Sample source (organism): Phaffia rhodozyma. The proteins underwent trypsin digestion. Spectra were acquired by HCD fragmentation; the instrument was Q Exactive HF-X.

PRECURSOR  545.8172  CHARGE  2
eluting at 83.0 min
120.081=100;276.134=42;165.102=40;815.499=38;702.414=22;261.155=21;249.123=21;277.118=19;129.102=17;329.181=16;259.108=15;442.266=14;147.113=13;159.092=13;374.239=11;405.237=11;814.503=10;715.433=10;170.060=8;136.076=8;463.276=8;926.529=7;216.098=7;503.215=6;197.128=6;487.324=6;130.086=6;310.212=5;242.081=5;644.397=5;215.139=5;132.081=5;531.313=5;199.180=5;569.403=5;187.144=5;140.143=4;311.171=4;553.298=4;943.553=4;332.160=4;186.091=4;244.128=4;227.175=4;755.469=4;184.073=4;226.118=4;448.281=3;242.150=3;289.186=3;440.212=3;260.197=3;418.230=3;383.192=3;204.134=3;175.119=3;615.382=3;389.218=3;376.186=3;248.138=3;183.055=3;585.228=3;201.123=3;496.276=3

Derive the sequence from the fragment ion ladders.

The precursor at m/z 545.8172, charge 2+, has a neutral mass of 1089.620 Da.

The y ladder begins at 19.018 (water plus a proton) and is read from the C-terminus:
y1 147.113: +128.095 = K
y2 261.155: +114.042 = N
y3 374.239: +113.084 = L/I
y4 487.324: +113.085 = L/I
y5 615.382: +128.058 = Q
y6 702.414: +87.032 = S
y7 815.499: +113.085 = L/I
y8 943.553: +128.054 = Q
MH+ minus the last y ion: 147.07 = F

The b-ion series, read from the N-terminus, with a start of 1.007 (one proton):
b2 276.134: +275.127 = tentatively F + Q, or K + M(+15.99), order unknown
b3 389.218: +113.084 = L/I

The peptide comes out as FQLSQLINK, calculated mass 1089.618 Da. The masses do not tell L from I, so that choice is not read from the ladders.

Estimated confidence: 0.99
Peak labels: {"147.113": "y1", "261.155": "y2", "374.239": "y3", "487.324": "y4", "615.382": "y5", "702.414": "y6", "815.499": "y7", "943.553": "y8", "276.134": "b2", "389.218": "b3", "129.102": "y1-H2O", "130.086": "y1-NH3", "244.128": "y2-NH3", "926.529": "y8-NH3", "463.276": "y8-H2O++", "259.108": "b2-NH3", "248.138": "a2", "199.180": "internal-LI-CO", "201.123": "internal-LS", "216.098": "internal-SQ", "227.175": "internal-LI", "242.150": "internal-QL", "311.171": "internal-QLS-H2O", "329.181": "internal-QLS", "442.266": "internal-LSQL", "120.081": "Imm-F"}